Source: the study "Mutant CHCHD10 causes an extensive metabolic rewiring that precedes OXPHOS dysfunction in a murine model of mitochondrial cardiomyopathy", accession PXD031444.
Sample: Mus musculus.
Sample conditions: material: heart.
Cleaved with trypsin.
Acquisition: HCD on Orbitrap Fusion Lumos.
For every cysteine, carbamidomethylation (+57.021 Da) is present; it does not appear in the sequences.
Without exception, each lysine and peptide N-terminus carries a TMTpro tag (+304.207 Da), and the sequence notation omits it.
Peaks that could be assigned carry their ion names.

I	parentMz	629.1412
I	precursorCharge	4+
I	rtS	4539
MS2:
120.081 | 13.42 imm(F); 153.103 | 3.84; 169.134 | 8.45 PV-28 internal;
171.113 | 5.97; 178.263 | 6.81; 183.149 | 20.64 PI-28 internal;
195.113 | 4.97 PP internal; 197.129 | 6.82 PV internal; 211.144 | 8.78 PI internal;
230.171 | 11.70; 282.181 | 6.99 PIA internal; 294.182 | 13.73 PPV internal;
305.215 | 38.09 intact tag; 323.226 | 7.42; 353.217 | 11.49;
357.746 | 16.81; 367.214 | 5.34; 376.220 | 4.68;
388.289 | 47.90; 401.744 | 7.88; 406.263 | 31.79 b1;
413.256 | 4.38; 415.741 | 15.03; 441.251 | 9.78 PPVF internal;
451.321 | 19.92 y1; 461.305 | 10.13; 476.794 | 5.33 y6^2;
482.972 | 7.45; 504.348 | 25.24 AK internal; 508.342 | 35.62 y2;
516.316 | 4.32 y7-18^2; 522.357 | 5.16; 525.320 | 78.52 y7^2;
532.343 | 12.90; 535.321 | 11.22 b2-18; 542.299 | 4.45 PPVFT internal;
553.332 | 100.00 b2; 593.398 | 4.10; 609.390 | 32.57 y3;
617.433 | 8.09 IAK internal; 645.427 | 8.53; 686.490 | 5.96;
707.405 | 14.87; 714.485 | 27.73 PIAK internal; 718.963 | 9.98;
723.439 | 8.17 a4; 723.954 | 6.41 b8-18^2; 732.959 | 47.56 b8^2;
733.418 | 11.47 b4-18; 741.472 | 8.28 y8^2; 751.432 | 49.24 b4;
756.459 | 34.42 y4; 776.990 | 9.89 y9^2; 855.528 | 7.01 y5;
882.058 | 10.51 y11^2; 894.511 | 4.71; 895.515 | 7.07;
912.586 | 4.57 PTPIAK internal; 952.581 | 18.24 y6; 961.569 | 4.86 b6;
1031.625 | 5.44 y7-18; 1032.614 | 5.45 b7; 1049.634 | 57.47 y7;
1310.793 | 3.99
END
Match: TFPTPIAKPPVFTGK [almost certain]
Mods: only the fixed ones | Formula: C102[13C]21H196N20[15N]6O28 | Monoisotopic mass: 2512.5239 Da | Intensity explained: 77% | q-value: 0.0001 | Neutral mass: 2512.536 Da | Order not shown by the fragments: P3-T4, P5-I6